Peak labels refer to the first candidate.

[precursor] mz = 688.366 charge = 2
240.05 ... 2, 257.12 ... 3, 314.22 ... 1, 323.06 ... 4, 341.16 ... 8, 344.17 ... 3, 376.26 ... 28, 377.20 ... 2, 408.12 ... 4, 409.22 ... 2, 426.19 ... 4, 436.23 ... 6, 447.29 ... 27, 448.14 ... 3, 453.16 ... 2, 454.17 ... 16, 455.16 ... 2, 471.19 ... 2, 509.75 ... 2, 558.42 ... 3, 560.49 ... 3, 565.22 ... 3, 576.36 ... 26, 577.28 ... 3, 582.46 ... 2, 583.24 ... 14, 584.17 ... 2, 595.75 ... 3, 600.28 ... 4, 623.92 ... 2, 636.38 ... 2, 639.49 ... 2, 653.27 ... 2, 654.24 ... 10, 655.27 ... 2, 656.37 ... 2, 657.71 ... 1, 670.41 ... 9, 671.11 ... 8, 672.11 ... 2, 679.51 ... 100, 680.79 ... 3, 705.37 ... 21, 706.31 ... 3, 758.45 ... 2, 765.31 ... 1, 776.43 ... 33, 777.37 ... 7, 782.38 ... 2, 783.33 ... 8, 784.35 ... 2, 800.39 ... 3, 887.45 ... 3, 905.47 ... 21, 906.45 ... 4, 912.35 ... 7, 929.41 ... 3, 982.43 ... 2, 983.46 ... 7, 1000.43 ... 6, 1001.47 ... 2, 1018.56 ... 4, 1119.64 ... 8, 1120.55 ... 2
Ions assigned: 376.26 [y1+ +K(+229.16)], 447.29 [y2+ +A], 576.36 [y3+ +E], 705.37 [y4+ +E], 776.43 [y5+ +A], 905.47 [y6+ +E], 1018.56 [y7+ +L], 1119.64 [y8+ +T], 560.49 [y8++], 257.12 [b2+ +QQ], 600.28 [b5+ +TLE], 800.39 [b7+ +AE], 929.41 [b8+ +E], 1000.43 [b9+ +A], 558.42 [y3-H2O+], 758.45 [y5-H2O+], 887.45 [y6-H2O+], 240.05 [b2-NH3+], 341.16 [b3-NH3+], 454.17 [b4-NH3+], 583.24 [b5-NH3+], 653.27 [b6-H2O+], 654.24 [b6-NH3+], 782.38 [b7-H2O+], 783.33 [b7-NH3+], 912.35 [b8-NH3+], 982.43 [b9-H2O+], 983.46 [b9-NH3+], 679.51 [parent-H2O++], 377.20 [y1+ iso1], 448.14 [y2+ iso1], 455.16 [b4-NH3+ iso1], 577.28 [y3+ iso1], 584.17 [b5-NH3+ iso1], 655.27 [b6-NH3+ iso1], 706.31 [y4+ iso1], 777.37 [y5+ iso1], 784.35 [b7-NH3+ iso1], 906.45 [y6+ iso1], 1120.55 [y8+ iso1]
First choice: QQTLEAEEAK(+229.16) (prob. 99%)
Modified residues: a TMT 6/10/11-plex tag on K10
Calculated mass: 1374.7194 Da
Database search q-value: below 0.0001
Protein match: Drebrin (DBN1, Q16643)
Position in protein: 239-248
Order taken from the database: none

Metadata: The sample was taken from Homo sapiens. The sample: strain: SH-SY5Y; material: cell lysate; extract: streptavidin enrichment of probe-labelled proteins. Digestion of the proteins employed trypsin. Peptides were fragmented with CID and the spectra were recorded on Orbitrap Fusion Lumos. Fragment tolerance: 0.5 m/z.